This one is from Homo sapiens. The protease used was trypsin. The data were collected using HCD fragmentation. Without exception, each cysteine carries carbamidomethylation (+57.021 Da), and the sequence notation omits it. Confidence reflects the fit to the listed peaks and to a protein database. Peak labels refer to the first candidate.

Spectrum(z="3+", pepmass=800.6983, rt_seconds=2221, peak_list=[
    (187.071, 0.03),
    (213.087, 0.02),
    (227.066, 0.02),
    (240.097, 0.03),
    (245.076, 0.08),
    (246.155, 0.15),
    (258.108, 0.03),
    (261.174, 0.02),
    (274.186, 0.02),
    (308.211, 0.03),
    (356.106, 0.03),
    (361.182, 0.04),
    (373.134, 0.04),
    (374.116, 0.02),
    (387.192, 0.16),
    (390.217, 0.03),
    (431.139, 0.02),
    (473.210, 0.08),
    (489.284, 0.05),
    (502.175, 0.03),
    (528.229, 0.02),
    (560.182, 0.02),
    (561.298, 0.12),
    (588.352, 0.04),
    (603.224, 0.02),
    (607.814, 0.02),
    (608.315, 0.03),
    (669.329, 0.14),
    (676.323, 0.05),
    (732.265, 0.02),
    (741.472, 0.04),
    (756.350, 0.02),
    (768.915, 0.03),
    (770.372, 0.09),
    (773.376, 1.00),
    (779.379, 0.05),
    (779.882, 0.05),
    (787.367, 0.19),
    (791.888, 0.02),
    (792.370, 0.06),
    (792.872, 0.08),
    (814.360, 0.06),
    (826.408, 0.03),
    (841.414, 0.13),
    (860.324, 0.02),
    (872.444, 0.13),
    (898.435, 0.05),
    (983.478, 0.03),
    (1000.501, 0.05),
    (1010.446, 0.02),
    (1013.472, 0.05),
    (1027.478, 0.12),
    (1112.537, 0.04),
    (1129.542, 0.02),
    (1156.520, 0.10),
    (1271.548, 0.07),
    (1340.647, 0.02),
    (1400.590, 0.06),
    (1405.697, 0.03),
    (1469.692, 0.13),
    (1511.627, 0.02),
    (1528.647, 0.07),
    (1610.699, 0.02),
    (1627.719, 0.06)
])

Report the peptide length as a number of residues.
Residues: 22.

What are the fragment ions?
y2 (246.155) | y3 (361.182) | y5 (561.298) | y6 (676.323) | y7 (773.376) | y7++ (387.192) | y8 (872.444) | y9 (1000.501) | y10 (1129.542) | b4 (473.210) | b6 (669.329) | b7 (770.372) | b8 (841.414) | b9 (898.435) | b10 (1027.478) | b11 (1156.520) | b12 (1271.548) | b13 (1400.590) | b14 (1528.647) | b15 (1627.719) | b15++ (814.360) | y7-NH3 (756.350) | y9-NH3 (983.478) | b10-NH3 (1010.446) | b14-NH3 (1511.627) | b15-NH3 (1610.699) | internal GE (187.071) | internal PD (213.087) | internal ED-H2O (227.066) | internal EQ-H2O (240.097) | internal ED (245.076) | internal EQ (258.108) | internal EED-H2O (356.106) | internal DEQ (373.134) | internal EED (374.116) | internal GEED (431.139) | internal EDEQ (502.175) | internal PDSID (528.229)

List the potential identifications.
[+43.0058]-SGERPVTAGEEDEQVPDSIDAR (very high, 99%)

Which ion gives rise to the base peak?
The identity of the m/z 773.376 peak is y7: the last 7 residues (PDSIDAR), charge 1+.

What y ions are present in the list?
y2, y3, y5, y6, y7, y8, y9 and y10.